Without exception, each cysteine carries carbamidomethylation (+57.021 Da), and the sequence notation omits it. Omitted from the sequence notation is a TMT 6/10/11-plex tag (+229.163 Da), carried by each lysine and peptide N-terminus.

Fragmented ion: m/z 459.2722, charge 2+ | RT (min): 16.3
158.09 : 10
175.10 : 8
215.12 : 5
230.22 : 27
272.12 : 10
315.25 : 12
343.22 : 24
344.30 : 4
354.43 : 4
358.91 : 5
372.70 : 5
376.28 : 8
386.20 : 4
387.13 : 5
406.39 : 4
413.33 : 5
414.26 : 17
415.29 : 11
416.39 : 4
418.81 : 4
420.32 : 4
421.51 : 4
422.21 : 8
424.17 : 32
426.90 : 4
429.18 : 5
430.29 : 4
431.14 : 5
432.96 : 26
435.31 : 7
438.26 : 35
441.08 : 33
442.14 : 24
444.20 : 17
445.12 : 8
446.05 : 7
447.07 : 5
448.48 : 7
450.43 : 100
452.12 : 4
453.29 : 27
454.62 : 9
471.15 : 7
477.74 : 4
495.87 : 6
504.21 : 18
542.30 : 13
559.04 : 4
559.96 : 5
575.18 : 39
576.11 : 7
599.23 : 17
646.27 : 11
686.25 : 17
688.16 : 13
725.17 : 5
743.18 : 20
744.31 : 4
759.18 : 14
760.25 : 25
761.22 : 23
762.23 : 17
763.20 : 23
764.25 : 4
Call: LAGAGSGR 99%
Error: +0.6 ppm
Cleavages seen: 7 of 7
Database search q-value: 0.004
Neutral mass: 916.530 Da
Residues the ladder does not order: none
Identified fragments: [(175.10, "y1 +R"), (504.21, "y6"), (575.18, "y7 +A"), (343.22, "b1 +L"), (414.26, "b2 +A"), (471.15, "b3 +G"), (542.30, "b4 +A"), (599.23, "b5 +G"), (686.25, "b6 +S"), (158.09, "y1-NH3"), (429.18, "y5-H2O"), (453.29, "b3-H2O"), (315.25, "a1"), (386.20, "a2"), (450.43, "precursor-H2O²⁺"), (576.11, "y7 13C")]

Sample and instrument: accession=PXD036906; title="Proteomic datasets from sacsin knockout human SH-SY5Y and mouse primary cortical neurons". Species: Mus musculus. The proteins underwent trypsin digestion. Fragmentation type: CID. The fragment scans are low resolution (about ±0.5 m/z).